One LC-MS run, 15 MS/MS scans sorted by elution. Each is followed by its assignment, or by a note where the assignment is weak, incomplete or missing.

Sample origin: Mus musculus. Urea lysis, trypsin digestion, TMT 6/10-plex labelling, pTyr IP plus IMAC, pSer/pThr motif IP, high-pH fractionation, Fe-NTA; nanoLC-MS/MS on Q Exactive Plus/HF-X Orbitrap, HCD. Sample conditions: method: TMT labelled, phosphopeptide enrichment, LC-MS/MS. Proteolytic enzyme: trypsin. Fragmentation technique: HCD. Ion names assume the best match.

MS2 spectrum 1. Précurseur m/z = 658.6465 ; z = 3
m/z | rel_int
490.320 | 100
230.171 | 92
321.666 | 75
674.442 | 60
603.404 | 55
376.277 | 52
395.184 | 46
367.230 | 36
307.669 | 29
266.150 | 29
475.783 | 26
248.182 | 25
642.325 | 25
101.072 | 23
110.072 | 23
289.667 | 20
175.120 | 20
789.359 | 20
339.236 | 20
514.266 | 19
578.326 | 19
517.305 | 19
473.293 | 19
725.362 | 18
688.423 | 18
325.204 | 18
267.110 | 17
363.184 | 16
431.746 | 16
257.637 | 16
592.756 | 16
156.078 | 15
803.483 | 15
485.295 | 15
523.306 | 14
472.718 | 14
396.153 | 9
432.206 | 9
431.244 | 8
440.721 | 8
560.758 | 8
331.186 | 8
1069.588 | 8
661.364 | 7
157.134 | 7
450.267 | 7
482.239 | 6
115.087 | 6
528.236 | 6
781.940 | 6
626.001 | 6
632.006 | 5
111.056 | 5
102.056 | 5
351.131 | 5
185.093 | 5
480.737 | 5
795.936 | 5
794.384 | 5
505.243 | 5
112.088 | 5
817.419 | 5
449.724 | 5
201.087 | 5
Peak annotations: 101.072 (imm(Q)) | 102.056 (imm(E)) | 110.072 (imm(H)) | 201.087 (int. EA) | 230.171 (whole tag) | 257.637 (b2(2+)) | 321.666 (b3(2+)) | 339.236 (a1) | 367.230 (b1) | 376.277 (y1) | 395.184 (b4(2+)) | 450.267 (b2-64) | 473.293 (y2-17) | 490.320 (y2) | 514.266 (b2) | 578.326 (b3-64) | 603.404 (y3) | 642.325 (b3) | 674.442 (y4) | 725.362 (b4-64) | 789.359 (b4) | 803.483 (y5)
Potential peptides:
  (+229.16)-HM(+15.99)QM(+15.99)SS(+79.97)QEALNK(+229.16) - 0.60
  (+229.16)-HM(+15.99)QM(+15.99)S(+79.97)SQEALNK(+229.16) - 0.35
Localization is not certain.
Observed mass: 1972.918 Da

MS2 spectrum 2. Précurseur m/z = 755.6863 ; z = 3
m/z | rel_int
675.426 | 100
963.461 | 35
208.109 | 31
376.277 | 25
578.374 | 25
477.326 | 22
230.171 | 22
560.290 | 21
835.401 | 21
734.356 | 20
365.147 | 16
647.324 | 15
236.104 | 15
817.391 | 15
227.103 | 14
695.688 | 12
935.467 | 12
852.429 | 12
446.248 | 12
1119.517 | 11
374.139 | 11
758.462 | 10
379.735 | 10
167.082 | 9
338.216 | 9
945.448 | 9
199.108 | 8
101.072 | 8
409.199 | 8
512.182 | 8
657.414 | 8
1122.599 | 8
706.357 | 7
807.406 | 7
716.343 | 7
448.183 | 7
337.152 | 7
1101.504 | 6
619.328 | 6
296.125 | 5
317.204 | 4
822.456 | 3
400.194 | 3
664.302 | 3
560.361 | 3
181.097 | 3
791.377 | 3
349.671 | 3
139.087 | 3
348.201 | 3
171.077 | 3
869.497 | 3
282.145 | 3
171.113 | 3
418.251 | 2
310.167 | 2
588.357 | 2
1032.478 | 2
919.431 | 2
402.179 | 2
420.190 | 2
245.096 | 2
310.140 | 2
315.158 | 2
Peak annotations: 101.072 (imm(Q)) | 171.113 (int. PT-28) | 181.097 (int. PT-18) | 199.108 (int. PT) | 227.103 (int. PE) | 230.171 (whole tag) | 245.096 (int. M(+15.99)P) | 317.204 (b1) | 338.216 (y4(2+)) | 374.139 (int. PEM(+15.99)) | 376.277 (y1) | 418.251 (a2) | 446.248 (b2) | 477.326 (y2) | 560.290 (b3) | 560.361 (y3-18) | 578.374 (y3) | 619.328 (a4) | 647.324 (b4) | 657.414 (y4-18) | 675.426 (y4) | 706.357 (a5) | 716.343 (b5-18) | 734.356 (b5) | 758.462 (y5-64) | 807.406 (a6) | 817.391 (b6-18) | 822.456 (y5) | 835.401 (b6) | 935.467 (a7) | 945.448 (b7-18) | 963.461 (b7) | 1032.478 (b8-18) | 1119.517 (b9-98)
Potential peptides:
  (+229.16)-SENSSTQSS(+79.97)PEM(+15.99)PTTK(+229.16) - 0.85
  (+229.16)-SENSSTQS(+79.97)SPEM(+15.99)PTTK(+229.16) - 0.15
Localization is not certain.
Mass error: +3.8 ppm | Bonds covered: 12 of 15 | Observed mass: 2264.037 Da | Order not fixed by the main ion series: S8-E11

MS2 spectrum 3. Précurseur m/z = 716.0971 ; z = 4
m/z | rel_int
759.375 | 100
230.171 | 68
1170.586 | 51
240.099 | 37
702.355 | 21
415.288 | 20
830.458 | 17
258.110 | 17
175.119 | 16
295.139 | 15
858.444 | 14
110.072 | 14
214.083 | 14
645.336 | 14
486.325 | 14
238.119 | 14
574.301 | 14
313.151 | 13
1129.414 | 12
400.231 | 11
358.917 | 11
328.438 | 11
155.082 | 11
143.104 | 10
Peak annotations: 155.082 (int. PG) | 175.119 (y1) | 230.171 (whole tag) | 240.099 (b3-18) | 258.110 (b3) | 295.139 (int. SQP-18) | 313.151 (int. SQP) | 400.231 (y3) | 415.288 (int. GK(+229.16)) | 486.325 (int. AGK(+229.16)) | 574.301 (y5) | 645.336 (y6) | 702.355 (y7) | 759.375 (y8) | 830.458 (b7) | 858.444 (y9) | 1170.586 (y13)
Potential peptides:
  (+42.01)-ASGSAGK(+229.16)PTGEAAS(+79.97)PAPGSAVGGASSQPR - 0.75
  (+42.01)-ASGSAGK(+229.16)PT(+79.97)GEAASPAPGSAVGGASSQPR - 0.15
Localization is not certain.
Observed mass: 2860.359 Da

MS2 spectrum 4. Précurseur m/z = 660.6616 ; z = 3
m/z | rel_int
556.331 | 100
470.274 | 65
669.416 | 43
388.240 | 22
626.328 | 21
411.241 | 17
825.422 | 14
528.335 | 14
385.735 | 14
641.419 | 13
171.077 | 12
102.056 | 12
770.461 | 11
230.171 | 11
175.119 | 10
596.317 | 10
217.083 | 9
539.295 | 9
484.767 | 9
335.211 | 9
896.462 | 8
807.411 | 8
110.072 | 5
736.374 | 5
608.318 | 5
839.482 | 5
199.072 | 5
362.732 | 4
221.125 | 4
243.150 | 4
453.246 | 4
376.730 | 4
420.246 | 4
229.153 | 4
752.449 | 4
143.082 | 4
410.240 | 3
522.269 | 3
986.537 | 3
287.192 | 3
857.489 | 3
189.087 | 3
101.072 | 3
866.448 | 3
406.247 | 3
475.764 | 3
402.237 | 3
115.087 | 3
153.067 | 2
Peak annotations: 101.072 (imm(Q)) | 102.056 (imm(E)) | 115.087 (int. AA-28) | 143.082 (int. AA) | 171.077 (int. TS-18) | 175.119 (y1) | 189.087 (int. TS) | 199.072 (int. SE-18) | 217.083 (int. SE) | 230.171 (whole tag) | 287.192 (b1) | 388.240 (b2) | 453.246 (y4-17) | 470.274 (y4) | 528.335 (a4) | 539.295 (y5-98) | 556.331 (b4) | 626.328 (y6-98) | 641.419 (a5) | 669.416 (b5) | 752.449 (b6-18) | 770.461 (b6) | 825.422 (y8-98) | 839.482 (b7-18) | 857.489 (b7) | 896.462 (y9-98) | 986.537 (b8)
Potential peptides:
  (+229.16)-GTPALTSEAAQSS(+79.97)PPTR - 0.95
Mass error: +3.3 ppm | Bonds covered: 9 of 16 | Observed mass: 1978.963 Da | Order not fixed by the main ion series: P3-A4, A9-S13, P14-T16

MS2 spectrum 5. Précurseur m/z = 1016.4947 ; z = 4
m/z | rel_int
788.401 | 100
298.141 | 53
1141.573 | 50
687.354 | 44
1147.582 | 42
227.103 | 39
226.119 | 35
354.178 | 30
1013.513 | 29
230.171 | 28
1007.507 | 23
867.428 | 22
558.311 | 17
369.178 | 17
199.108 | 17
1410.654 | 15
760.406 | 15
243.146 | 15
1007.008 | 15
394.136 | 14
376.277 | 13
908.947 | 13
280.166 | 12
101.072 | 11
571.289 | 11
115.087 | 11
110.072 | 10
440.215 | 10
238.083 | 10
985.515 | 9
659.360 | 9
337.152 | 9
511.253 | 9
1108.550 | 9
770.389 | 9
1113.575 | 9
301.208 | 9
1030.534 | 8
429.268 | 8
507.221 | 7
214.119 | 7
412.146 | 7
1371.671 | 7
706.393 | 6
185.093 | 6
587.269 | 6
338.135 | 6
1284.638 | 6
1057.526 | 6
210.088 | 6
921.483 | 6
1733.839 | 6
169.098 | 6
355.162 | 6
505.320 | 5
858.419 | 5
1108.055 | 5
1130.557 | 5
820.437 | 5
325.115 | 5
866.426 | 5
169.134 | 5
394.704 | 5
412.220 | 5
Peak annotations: 101.072 (imm(Q)) | 110.072 (imm(H)) | 169.098 (int. PA) | 199.108 (int. TP) | 214.119 (int. AAA) | 226.119 (int. PQ) | 227.103 (int. PE) | 230.171 (whole tag) | 298.141 (int. PEA) | 301.208 (b1) | 337.152 (int. QPE-18) | 354.178 (int. PQQ) | 355.162 (int. QPE) | 369.178 (int. PEAA) | 376.277 (y1) | 429.268 (b2) | 440.215 (int. PEAAA) | 505.320 (y2) | 511.253 (int. PEAAAA) | 558.311 (b3) | 587.269 (int. PAGHSH) | 659.360 (a4) | 687.354 (b4) | 706.393 (y4) | 760.406 (a5) | 770.389 (b5-18) | 788.401 (b5) | 820.437 (y5) | 858.419 (y14-18(2+)) | 867.428 (y14(2+)) | 908.947 (y15-98(2+)) | 921.483 (y6) | 985.515 (a7) | 1007.008 (y17-98(2+)) | 1007.507 (y17-98(2+) 13C) | 1013.513 (b7) | 1057.526 (y18-98(2+)) | 1108.055 (y19-98(2+)) | 1108.550 (y19-98(2+) 13C) | 1113.575 (a8) | 1130.557 (y8-17) | 1141.573 (b8) | 1147.582 (y8) | 1284.638 (y9) | 1371.671 (y10) | 1733.839 (y14)
Potential peptides:
  (+229.16)-AQEETPQQPEAAAAVTTPVT(+79.97)PAGHSHPETNSNEK(+229.16) - 0.98
Mass error: +3.0 ppm | Bonds covered: 16 of 33 | Observed mass: 4061.950 Da | Order not fixed by the main ion series: P6-Q7, P9-T20, P21-H24, P27-E28, S31-N32

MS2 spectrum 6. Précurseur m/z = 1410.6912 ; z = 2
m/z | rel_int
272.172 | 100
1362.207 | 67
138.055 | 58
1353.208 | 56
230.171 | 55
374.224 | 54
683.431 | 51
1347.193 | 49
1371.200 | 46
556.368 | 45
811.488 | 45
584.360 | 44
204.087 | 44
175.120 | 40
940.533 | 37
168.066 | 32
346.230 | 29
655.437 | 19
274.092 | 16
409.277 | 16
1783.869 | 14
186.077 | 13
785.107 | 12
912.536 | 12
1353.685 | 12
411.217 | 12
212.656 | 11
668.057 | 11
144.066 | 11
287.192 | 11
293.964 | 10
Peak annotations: 175.120 (y1) | 230.171 (whole tag) | 272.172 (y2) | 287.192 (b1) | 346.230 (a2) | 374.224 (b2) | 556.368 (a4) | 584.360 (b4) | 655.437 (a5) | 683.431 (b5) | 811.488 (b6) | 912.536 (a7) | 940.533 (b7)
Potential peptides:
  (+229.16)-GSPIVQEPEEASEPK(+229.16)EESS(+79.97)PR - 0.75
  (+229.16)-GSPIVQEPEEAS(+79.97)EPK(+229.16)EESSPR - 0.10
  (+229.16)-GSPIVQEPEEASEPK(+229.16)EES(+79.97)SPR - 0.10
Localization is not certain.
Observed mass: 2819.368 Da

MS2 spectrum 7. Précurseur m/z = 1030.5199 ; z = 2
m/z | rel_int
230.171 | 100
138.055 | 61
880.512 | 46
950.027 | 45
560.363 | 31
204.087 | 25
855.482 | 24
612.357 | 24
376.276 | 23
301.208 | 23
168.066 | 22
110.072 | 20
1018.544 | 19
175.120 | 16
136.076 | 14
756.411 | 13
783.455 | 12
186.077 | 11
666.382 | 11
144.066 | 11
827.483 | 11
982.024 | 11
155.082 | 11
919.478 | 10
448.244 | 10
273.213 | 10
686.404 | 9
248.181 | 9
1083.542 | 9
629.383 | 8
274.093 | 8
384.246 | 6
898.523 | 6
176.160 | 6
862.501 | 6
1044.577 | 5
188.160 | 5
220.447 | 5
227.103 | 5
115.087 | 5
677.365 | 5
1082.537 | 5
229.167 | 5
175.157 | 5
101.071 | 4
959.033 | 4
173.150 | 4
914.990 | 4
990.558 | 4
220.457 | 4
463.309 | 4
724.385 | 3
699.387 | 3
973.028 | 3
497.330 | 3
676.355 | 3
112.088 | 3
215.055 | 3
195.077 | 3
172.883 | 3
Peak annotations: 136.076 (imm(Y)) | 230.171 (whole tag) | 273.213 (a1) | 301.208 (b1) | 376.276 (y1) | 384.246 (b2-64) | 448.244 (b2) | 463.309 (y2) | 497.330 (b3-64) | 560.363 (y3) | 612.357 (b4-64) | 629.383 (y4-98) | 676.355 (b4) | 686.404 (y5-98) | 699.387 (b5-64) | 756.411 (b6-64) | 783.455 (y6-98) | 855.482 (b7-64) | 880.512 (y7-98) | 919.478 (b7) | 1018.544 (b8-64) | 1082.537 (b8)
Potential peptides:
  (+229.16)-AM(+15.99)LDSGVYPPGS(+79.97)PSK(+229.16) - 0.99
Mass error: +7.3 ppm | Bonds covered: 8 of 14 | Observed mass: 2059.025 Da | Order not fixed by the main ion series: L3-D4, S5-V7, P9-S12

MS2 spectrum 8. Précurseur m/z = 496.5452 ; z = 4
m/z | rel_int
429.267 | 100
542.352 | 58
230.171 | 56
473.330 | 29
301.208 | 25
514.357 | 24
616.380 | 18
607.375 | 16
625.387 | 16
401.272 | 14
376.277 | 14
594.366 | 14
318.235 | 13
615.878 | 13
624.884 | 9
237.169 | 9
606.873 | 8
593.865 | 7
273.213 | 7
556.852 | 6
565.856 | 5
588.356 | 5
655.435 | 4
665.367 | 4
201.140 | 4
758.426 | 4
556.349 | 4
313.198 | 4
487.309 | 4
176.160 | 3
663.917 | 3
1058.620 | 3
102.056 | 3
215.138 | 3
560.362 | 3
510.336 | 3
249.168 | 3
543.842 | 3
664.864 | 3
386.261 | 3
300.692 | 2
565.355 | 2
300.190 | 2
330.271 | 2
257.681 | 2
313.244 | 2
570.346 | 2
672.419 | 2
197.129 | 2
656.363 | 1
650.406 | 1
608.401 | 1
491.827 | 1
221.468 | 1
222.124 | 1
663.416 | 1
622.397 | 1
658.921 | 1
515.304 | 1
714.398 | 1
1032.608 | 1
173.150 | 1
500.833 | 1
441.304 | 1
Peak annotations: 102.056 (imm(E)) | 197.129 (int. IT-18) | 215.138 (int. IT) | 230.171 (whole tag) | 237.169 (y2(2+)) | 273.213 (a1) | 301.208 (b1) | 376.277 (y1) | 401.272 (a2) | 429.267 (b2) | 473.330 (y2) | 487.309 (int. EK(+229.16)) | 500.833 (y5-98(2+)) | 514.357 (a3) | 542.352 (b3) | 560.362 (y3) | 565.355 (y6-98(2+)) | 570.346 (int. TEK(+229.16)-18) | 588.356 (int. TEK(+229.16)) | 615.878 (y7-98(2+)) | 616.380 (y7-98(2+) 13C) | 655.435 (b4) | 663.416 (b8-98(2+)) | 664.864 (y7(2+)) | 665.367 (y7(2+) 13C) | 672.419 (y8-98(2+))
Potential peptides:
  (+229.16)-AQIITEK(+229.16)T(+79.97)SPK(+229.16) - 0.90
  (+229.16)-AQIITEK(+229.16)TS(+79.97)PK(+229.16) - 0.05
Localization is not certain.
Mass error: +4.8 ppm | Bonds covered: 7 of 10 | Observed mass: 1982.152 Da | Order not fixed by the main ion series: T5-T8

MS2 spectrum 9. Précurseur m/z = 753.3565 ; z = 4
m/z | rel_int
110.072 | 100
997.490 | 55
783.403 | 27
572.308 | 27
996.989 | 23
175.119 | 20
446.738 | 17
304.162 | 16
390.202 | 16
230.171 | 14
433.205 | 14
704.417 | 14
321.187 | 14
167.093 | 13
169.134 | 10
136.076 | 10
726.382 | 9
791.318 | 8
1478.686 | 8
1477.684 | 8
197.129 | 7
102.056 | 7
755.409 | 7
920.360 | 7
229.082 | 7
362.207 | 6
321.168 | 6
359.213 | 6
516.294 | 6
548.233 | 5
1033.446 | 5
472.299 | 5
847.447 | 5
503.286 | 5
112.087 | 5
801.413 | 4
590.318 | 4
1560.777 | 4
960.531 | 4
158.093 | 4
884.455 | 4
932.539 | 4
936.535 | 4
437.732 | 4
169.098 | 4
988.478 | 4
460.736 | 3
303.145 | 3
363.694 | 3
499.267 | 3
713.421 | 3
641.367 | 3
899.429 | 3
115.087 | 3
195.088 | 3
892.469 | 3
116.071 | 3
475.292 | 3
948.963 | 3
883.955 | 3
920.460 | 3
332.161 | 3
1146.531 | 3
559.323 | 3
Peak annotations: 102.056 (imm(E)) | 110.072 (imm(H)) | 112.087 (imm(R-17)) | 136.076 (imm(Y)) | 158.093 (y1-17) | 167.093 (int. GH-28) | 169.098 (int. PA) | 169.134 (int. PV-28) | 175.119 (y1) | 195.088 (int. GH) | 197.129 (int. PV) | 230.171 (whole tag) | 304.162 (y2) | 332.161 (int. PAY) | 362.207 (a1) | 390.202 (b1) | 433.205 (y3) | 460.736 (b7-98(2+)) | 475.292 (a2) | 503.286 (b2) | 516.294 (int. PVYR) | 548.233 (y4) | 572.308 (b3-98) | 726.382 (b5-98) | 783.403 (b6-98) | 791.318 (y6) | 883.955 (b14-98(2+)) | 884.455 (b14-98(2+) 13C) | 920.360 (y7) | 920.460 (b7-98) | 988.478 (y16-17(2+)) | 996.989 (y16(2+)) | 997.490 (y16(2+) 13C) | 1033.446 (y8) | 1146.531 (y9) | 1477.684 (y12) | 1478.686 (y12 13C)
Potential peptides:
  (+229.16)-C(+57.02)LS(+79.97)PGGHPVYRPAYLLENEDEER - 0.99
Mass error: +2.5 ppm | Bonds covered: 12 of 22 | Observed mass: 3009.397 Da | Order not fixed by the main ion series: S3-H7, P8-R11, P12-Y14, N18-E19

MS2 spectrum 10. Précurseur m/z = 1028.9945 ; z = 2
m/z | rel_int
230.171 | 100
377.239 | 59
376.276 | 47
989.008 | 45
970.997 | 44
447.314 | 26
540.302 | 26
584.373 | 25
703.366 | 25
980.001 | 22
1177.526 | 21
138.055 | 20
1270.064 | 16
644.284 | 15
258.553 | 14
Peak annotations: 230.171 (whole tag) | 376.276 (y1) | 377.239 (b1) | 447.314 (y2) | 540.302 (b2) | 584.373 (y3) | 703.366 (b3) | 980.001 (p-98(2+))
Potential peptides:
  (+229.16)-FYYSSGSSS(+79.97)PTHAK(+229.16) - 0.30
  (+229.16)-FYYSSGSSSPT(+79.97)HAK(+229.16) - 0.15
  (+229.16)-FYYSSGSS(+79.97)SPTHAK(+229.16) - 0.15
  (+229.16)-FYYS(+79.97)SGSSSPTHAK(+229.16) - 0.10
Localization is not certain.
Observed mass: 2055.974 Da

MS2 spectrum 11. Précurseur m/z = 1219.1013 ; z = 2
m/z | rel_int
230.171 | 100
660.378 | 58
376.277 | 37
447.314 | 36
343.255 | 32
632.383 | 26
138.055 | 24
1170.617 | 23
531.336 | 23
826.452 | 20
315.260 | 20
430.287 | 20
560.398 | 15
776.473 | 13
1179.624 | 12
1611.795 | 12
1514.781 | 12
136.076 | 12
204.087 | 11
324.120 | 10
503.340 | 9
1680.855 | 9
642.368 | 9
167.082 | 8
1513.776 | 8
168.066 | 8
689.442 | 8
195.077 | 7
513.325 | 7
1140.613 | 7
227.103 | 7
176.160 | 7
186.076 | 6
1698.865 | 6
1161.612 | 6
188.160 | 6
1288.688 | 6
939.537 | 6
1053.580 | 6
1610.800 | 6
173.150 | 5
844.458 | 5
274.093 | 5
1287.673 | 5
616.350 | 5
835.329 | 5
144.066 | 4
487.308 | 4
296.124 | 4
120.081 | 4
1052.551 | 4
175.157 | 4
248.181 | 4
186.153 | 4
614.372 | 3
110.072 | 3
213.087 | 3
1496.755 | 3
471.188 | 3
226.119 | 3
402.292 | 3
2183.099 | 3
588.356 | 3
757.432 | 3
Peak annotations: 120.081 (imm(F)) | 136.076 (imm(Y)) | 227.103 (int. EP) | 230.171 (whole tag) | 315.260 (a1) | 343.255 (b1) | 376.277 (y1) | 402.292 (a2) | 430.287 (b2) | 447.314 (y2) | 503.340 (a3) | 513.325 (b3-18) | 531.336 (b3) | 560.398 (y3) | 632.383 (a4) | 642.368 (b4-18) | 660.378 (b4) | 689.442 (y4) | 757.432 (b5) | 776.473 (y5) | 826.452 (b6-98) | 939.537 (y6) | 1052.551 (b8-98) | 1053.580 (y7) | 1140.613 (y8) | 1287.673 (y9) | 1288.688 (y9 13C) | 1496.755 (y11-17) | 1513.776 (y11) | 1514.781 (y11 13C)
Potential peptides:
  (+229.16)-LSTEPS(+79.97)PEFSNYSEIAK(+229.16) - 0.99
Mass error: +0.5 ppm | Bonds covered: 15 of 16 | Observed mass: 2436.188 Da | Order not fixed by the main ion series: P7-E8

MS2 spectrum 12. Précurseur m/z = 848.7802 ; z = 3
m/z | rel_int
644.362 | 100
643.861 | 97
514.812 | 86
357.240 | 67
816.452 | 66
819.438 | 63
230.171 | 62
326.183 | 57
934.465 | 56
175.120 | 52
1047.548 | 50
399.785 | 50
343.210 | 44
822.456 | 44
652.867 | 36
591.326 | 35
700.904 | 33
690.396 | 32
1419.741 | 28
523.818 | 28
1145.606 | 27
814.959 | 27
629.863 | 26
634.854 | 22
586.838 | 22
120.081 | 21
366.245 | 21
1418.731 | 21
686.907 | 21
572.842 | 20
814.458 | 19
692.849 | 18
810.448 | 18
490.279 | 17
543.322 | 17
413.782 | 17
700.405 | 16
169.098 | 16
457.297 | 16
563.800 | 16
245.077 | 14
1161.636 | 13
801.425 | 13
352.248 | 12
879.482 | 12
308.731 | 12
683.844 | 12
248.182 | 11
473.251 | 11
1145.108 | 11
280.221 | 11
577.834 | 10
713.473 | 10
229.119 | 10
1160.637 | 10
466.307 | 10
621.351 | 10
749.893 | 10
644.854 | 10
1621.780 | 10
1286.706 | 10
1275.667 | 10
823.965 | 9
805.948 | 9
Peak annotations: 120.081 (imm(F)) | 169.098 (int. PA) | 175.120 (y1) | 229.119 (int. LD) | 230.171 (whole tag) | 245.077 (int. DE) | 326.183 (y3-17) | 343.210 (y3) | 357.240 (b3-98(2+)) | 413.782 (b4-98(2+)) | 457.297 (b5-98(2+)) | 473.251 (y4-17) | 490.279 (y4) | 514.812 (b6-98(2+)) | 543.322 (b7-98(2+)) | 563.800 (b6(2+)) | 586.838 (b8-98(2+)) | 591.326 (y5) | 643.861 (b9-98(2+)) | 644.362 (b9-98(2+) 13C) | 683.844 (b9-18(2+)) | 690.396 (y6) | 692.849 (b9(2+)) | 700.405 (b10-98(2+)) | 713.473 (b3-98) | 801.425 (y7-18) | 814.458 (b12-98(2+)) | 814.959 (b12-98(2+) 13C) | 819.438 (y7) | 934.465 (y8) | 1047.548 (y9) | 1160.637 (y10) | 1161.636 (y10 13C) | 1286.706 (b9-98) | 1418.731 (y13) | 1419.741 (y13 13C)
Potential peptides:
  (+229.16)-K(+229.16)GS(+79.97)ISDGSNILDEVTFPAR - 0.95
Mass error: +5.9 ppm | Bonds covered: 10 of 18 | Observed mass: 2543.319 Da | Order not fixed by the main ion series: K1-D6, G7-N9, P17-A18

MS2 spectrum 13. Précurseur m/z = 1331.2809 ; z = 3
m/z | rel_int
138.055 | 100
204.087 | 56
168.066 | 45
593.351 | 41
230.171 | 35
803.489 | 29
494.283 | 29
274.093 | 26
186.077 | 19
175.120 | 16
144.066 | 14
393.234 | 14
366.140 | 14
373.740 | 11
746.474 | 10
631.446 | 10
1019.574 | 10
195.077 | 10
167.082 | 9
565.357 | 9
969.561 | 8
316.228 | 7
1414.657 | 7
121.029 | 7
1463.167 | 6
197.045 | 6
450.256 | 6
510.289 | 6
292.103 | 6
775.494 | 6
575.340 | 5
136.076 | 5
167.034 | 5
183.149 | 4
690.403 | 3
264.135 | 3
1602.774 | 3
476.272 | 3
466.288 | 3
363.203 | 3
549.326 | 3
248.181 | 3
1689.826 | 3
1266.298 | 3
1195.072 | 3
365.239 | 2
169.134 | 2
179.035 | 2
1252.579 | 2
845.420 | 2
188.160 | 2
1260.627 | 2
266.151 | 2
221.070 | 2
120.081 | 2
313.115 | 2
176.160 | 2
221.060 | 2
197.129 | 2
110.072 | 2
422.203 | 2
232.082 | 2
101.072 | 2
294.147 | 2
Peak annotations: 101.072 (imm(Q)) | 120.081 (imm(F)) | 136.076 (imm(Y)) | 175.120 (y1) | 230.171 (whole tag) | 316.228 (y3(2+)) | 365.239 (a1) | 373.740 (y4(2+)) | 393.234 (b1) | 466.288 (a2) | 476.272 (b2-18) | 494.283 (b2) | 510.289 (y7(2+)) | 565.357 (a3) | 575.340 (b3-18) | 593.351 (b3) | 631.446 (y3) | 690.403 (b4) | 746.474 (y4) | 775.494 (a5) | 803.489 (b5) | 845.420 (y13(2+)) | 969.561 (b7-98) | 1019.574 (y7) | 1463.167 (y24(2+)) | 1689.826 (y13)
Potential peptides:
  (+229.16)-YTVPLPS(+79.97)PVQDSENLS(+79.97)GESGSFYEGTDDK(+229.16)VR - 0.50
  (+229.16)-YTVPLPS(+79.97)PVQDS(+79.97)ENLSGESGSFYEGTDDK(+229.16)VR - 0.35
Localization is not certain.
Observed mass: 3990.821 Da

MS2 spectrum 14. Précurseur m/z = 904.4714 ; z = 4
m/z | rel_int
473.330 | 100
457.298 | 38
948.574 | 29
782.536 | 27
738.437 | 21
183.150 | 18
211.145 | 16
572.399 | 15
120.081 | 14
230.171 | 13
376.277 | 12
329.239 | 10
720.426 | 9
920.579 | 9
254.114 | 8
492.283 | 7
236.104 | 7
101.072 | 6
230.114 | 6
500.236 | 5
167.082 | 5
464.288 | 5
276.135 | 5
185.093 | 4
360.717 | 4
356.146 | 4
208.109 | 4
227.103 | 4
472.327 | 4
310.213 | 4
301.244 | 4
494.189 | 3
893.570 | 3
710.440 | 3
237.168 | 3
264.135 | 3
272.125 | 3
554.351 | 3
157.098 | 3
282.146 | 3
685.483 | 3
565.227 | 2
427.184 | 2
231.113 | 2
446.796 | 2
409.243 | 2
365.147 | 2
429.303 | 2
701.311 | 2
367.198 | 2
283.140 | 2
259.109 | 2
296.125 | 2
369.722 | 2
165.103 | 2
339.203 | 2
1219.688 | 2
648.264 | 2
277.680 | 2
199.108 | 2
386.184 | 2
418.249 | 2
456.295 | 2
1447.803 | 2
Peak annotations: 101.072 (imm(Q)) | 120.081 (imm(F)) | 157.098 (int. PS-28) | 167.082 (int. PS-18) | 183.150 (int. PL-28) | 185.093 (int. PS) | 199.108 (int. PE-28) | 211.145 (int. PL) | 227.103 (int. PE) | 230.114 (int. TQ) | 230.171 (whole tag) | 237.168 (y2(2+)) | 254.114 (int. PSS-18) | 264.135 (int. PPS-18) | 272.125 (int. PSS) | 276.135 (int. QF) | 282.146 (int. PPS) | 301.244 (a1) | 310.213 (int. PIV) | 329.239 (b1) | 339.203 (int. QPI) | 356.146 (int. PEE) | 376.277 (y1) | 427.184 (int. PEEA) | 429.303 (a2) | 457.298 (b2) | 473.330 (y2) | 492.283 (int. PPSPL) | 500.236 (int. PSSID) | 554.351 (b3) | 572.399 (y3) | 685.483 (y4) | 710.440 (a5) | 720.426 (b5-18) | 738.437 (b5) | 782.536 (y5) | 893.570 (y6-17) | 920.579 (a7) | 948.574 (b7) | 1219.688 (b10) | 1447.803 (b12)
Potential peptides:
  (+229.16)-VQPPSPLPSSIDSNSS(+79.97)PEEATQFQPIVPK(+229.16) - 0.50
  (+229.16)-VQPPSPLPSSIDSNS(+79.97)SPEEATQFQPIVPK(+229.16) - 0.15
  (+229.16)-VQPPSPLPSSIDS(+79.97)NSSPEEATQFQPIVPK(+229.16) - 0.10
  (+229.16)-VQPPSPLPSSIDSNSSPEEAT(+79.97)QFQPIVPK(+229.16) - 0.10
Localization is not certain.
Observed mass: 3613.856 Da

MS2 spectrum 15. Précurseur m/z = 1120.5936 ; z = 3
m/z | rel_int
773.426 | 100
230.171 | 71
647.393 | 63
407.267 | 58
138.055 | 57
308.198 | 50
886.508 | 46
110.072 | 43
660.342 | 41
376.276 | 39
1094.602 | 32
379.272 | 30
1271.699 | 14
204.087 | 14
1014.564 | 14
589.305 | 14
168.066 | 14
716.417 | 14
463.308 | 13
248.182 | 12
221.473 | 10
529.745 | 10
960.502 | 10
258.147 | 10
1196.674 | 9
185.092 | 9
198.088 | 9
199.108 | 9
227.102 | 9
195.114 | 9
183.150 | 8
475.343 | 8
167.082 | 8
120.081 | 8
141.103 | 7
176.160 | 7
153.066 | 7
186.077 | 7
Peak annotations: 167.082 (int. SP-18) | 185.092 (int. SP) | 195.114 (int. PP) | 199.108 (int. PT) | 227.102 (int. PE) | 230.171 (whole tag) | 258.147 (int. SIG) | 308.198 (int. PPL) | 376.276 (y1) | 407.267 (int. PPLV) | 463.308 (y2) | 529.745 (y7(2+)) | 589.305 (b3) | 647.393 (y4) | 660.342 (b4) | 716.417 (y5-98) | 773.426 (b5) | 886.508 (b6) | 960.502 (y7-98) | 1014.564 (b7) | 1196.674 (b9-18) | 1271.699 (b10)
Potential peptides:
  (+229.16)-ETEALLQSIGISPEPPLVPTPM(+15.99)S(+79.97)PSSK(+229.16) - 0.90
Mass error: +6.0 ppm | Bonds covered: 10 of 26 | Observed mass: 3358.759 Da | Order not fixed by the main ion series: E1-E3, S8-G10, I11-T20, P21-S23, P24-S25